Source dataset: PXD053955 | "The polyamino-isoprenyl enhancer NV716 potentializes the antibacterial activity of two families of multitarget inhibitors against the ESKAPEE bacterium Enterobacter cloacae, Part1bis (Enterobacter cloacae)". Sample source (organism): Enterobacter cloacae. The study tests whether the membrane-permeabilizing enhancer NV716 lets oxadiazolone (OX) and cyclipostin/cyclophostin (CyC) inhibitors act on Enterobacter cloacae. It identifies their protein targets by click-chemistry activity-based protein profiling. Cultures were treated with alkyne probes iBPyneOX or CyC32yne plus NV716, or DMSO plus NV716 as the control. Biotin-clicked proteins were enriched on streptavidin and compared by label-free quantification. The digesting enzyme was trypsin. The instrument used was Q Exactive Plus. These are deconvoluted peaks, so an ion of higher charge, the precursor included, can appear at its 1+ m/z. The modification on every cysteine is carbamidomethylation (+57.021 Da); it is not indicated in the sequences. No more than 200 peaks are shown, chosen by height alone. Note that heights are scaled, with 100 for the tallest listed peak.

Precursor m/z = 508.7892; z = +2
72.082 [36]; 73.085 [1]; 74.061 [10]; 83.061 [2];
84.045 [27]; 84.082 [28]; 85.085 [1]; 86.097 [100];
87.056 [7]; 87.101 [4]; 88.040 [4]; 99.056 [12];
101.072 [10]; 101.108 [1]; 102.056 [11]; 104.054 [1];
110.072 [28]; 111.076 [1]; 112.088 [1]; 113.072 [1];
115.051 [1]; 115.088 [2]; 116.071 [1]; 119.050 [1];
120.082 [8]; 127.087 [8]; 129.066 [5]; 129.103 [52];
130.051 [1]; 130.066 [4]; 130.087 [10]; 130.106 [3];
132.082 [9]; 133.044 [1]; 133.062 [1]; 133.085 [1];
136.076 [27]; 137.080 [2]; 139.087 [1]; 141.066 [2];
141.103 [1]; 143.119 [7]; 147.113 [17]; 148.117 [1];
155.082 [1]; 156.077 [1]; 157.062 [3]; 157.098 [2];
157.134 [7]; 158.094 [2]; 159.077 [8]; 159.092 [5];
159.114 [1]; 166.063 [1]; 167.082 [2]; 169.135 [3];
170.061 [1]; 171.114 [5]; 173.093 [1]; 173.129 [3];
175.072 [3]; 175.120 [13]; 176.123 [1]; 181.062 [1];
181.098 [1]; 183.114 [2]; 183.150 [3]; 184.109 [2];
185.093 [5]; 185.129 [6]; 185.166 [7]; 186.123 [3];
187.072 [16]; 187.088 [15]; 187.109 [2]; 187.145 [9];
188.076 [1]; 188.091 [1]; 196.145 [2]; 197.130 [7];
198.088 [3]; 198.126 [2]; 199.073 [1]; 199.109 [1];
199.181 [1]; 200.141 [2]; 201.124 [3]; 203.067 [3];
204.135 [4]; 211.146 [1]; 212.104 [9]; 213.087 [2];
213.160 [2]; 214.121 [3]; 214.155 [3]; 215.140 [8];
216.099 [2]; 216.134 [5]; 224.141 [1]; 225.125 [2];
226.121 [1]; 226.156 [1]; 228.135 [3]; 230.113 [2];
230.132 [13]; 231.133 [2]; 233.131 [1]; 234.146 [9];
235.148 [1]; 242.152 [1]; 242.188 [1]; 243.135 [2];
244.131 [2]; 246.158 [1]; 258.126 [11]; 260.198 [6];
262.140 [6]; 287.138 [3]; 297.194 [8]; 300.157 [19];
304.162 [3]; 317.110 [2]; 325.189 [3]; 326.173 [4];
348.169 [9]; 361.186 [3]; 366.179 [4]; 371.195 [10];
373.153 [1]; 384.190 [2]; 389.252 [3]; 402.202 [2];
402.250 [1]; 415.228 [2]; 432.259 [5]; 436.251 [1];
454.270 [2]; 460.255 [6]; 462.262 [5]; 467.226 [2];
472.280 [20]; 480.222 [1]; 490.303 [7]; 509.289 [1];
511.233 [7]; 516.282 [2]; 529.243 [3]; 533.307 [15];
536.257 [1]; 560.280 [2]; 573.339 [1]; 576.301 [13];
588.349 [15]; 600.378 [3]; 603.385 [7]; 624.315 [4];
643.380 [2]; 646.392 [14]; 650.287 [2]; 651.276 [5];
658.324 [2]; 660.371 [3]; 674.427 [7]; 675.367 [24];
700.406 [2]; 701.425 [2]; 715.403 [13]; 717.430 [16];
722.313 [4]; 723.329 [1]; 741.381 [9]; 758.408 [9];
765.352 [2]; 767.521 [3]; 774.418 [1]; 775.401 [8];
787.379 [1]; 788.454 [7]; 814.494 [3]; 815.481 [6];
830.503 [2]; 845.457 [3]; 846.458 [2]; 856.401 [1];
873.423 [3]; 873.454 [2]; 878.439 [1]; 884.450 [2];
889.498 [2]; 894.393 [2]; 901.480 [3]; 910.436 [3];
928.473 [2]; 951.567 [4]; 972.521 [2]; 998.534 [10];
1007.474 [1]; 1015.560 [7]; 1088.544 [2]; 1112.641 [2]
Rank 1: DALAITGK(carb)GK - 90%
Mods: carbamylation on K8; Explained intensity: 31%; Backbone bonds with an ion: 7 of 9; Precursor neutral mass: 1015.564 Da
Fragment annotation: 86.10 = imm(L/I); 129.10 = y1-H2O; 84.08 = imm(K-NH3); 300.16 = b3; 147.11 = y1; 717.43 = y7; 187.07 = b2; 533.31 = y5; 646.39 = y6; 74.06 = imm(T); 371.20 = b4; 130.09 = y1-NH3; 159.08 = a2; 432.26 = y4; 204.14 = y2; 87.10 = imm(L/I) 13C; 88.04 = a1; 186.12 = y2-H2O; 516.28 = y5-NH3; 700.41 = y7-NH3; 187.11 = y2-NH3; 415.23 = y4-NH3; 101.11 = imm(K); 85.09 = imm(K-NH3) 13C; 148.12 = y1 13C